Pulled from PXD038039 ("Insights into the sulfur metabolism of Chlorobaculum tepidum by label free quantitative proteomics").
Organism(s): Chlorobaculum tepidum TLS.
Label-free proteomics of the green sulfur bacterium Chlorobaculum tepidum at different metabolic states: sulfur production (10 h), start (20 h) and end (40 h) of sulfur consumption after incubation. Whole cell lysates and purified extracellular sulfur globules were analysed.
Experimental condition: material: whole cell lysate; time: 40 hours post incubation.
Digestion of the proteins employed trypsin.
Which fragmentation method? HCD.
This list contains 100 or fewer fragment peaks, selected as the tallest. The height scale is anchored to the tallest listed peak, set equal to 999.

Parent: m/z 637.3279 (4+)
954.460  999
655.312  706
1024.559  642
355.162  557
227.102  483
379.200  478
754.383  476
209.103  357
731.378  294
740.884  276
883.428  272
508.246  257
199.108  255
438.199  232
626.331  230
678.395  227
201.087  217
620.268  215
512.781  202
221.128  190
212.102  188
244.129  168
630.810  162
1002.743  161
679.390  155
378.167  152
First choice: AHKDLIFAQPEQTLAEVFETMK
Match confidence: fairly high, 90%
Runners-up: none in contention
Modifications: none | Formula: C115H180N28O35S | Monoisotopic mass: 2545.2887 Da | Error: -2.4 ppm | Explained intensity: 79% | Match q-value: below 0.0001 | From protein: Cysteine synthase/cystathionine beta-synthase family protein (CT1921, Q8KB68) | Taxon: Chlorobaculum tepidum | Order taken from the database: A1-H2, K3-I6, F7-Q9, P10-L14, T20-K22
Fragment annotation: 379.200 y3+, 508.246 y4+, 655.312 y5+, 754.383 y6+, 883.428 y7+, 954.460 y8+, 209.103 b2+, 678.395 b6+, 1024.559 b9+, 512.781 b9++, 731.378 b13-H2O++, 199.108 PE-CO internal, 201.087 AE internal, 227.102 PE internal, 244.129 KD internal, 355.162 QPE internal, 378.167 FET internal